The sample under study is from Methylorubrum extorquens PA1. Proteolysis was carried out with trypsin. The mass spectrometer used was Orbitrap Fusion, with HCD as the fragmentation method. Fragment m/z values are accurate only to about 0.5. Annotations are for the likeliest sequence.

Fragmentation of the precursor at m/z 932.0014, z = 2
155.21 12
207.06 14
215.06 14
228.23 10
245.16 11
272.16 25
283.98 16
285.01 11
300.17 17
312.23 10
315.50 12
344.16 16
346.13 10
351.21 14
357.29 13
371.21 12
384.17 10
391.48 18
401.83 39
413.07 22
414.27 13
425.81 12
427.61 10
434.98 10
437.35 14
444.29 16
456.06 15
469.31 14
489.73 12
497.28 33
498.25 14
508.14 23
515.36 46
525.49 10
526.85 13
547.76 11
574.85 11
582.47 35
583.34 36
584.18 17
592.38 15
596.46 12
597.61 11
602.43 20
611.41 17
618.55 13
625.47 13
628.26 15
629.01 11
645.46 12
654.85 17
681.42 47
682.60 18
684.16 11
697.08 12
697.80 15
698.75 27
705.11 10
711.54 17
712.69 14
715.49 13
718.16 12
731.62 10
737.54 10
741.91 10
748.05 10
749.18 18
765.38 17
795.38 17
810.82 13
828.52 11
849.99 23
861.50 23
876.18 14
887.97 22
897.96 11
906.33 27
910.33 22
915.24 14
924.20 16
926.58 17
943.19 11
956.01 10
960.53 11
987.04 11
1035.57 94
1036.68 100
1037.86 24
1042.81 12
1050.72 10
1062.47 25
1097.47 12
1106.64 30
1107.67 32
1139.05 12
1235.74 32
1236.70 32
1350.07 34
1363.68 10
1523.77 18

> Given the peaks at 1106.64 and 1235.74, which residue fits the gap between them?
Between the peaks lies a gap of 129.10, matching glutamate (E), for which the residue mass is 129.04.

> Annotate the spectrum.
272.16 [y2+ +PR], 582.47 [y5+ +PVN], 681.42 [y6+ +V], 1035.57 [y10+], 1106.64 [y11+ +A], 1235.74 [y12+ +E], 618.55 [y12++], 731.62 [y14++ +LI], 515.36 [b6+], 628.26 [b7+ +I], 828.52 [b9+ +EA], 384.17 [b5-H2O+], 497.28 [b6-H2O+], 498.25 [b6-H2O+ 13C], 682.60 [y6+ 13C]

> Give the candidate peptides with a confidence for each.
1. SGVTGLIEAPAADVPVNPR [99%]